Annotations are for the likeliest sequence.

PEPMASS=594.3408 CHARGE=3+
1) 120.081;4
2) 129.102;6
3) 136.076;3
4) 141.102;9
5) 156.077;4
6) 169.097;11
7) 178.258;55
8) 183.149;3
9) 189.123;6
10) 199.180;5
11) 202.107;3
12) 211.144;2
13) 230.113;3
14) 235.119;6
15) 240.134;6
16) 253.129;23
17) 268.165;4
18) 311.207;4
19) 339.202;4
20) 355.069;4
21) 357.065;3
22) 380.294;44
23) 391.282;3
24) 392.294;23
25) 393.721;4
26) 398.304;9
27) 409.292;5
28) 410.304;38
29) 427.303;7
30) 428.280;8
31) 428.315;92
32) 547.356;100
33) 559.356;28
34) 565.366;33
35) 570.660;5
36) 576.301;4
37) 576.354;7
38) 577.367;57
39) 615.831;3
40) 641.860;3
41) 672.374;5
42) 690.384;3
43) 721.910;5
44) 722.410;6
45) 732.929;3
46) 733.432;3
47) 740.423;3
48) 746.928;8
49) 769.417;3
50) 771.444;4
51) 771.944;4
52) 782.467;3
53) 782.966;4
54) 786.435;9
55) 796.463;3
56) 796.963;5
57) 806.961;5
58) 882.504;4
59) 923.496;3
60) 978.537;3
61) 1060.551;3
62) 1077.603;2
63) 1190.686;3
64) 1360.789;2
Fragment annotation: a2 (141.102), y1 (156.077), b2 (169.097), y2-H2O (235.119), b3 (240.134), y2 (253.129), a4 (311.207), b4 (339.202), y16 3+ (570.660), y11 2+ (615.831), y12 2+ (672.374), y13 2+ (721.910), y13 2+ 13C (722.410), y14 2+ (771.444), y14 2+ 13C (771.944), y15 2+ (806.961), y8 (923.496), y9 (1060.551)
Best candidate: APAVVIAVHSQTIQIPH
Probability: 0.90
PTMs: none
Molecular formula: C81H133N23O22
Backbone bonds with an ion: 10 of 16
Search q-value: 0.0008
Stretches of unproven order: A7-V8, S10-I15

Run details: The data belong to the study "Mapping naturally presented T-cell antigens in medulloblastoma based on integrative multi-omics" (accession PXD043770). Organism: Homo sapiens. Sample conditions: material: brain tumor tissue; clinical group: medulloblastoma; extract: HLA class II immunoprecipitation (Tü39 and L243). Peptides analyzed as is, no protease digest. Data were collected with HCD fragmentation on Orbitrap Fusion Lumos.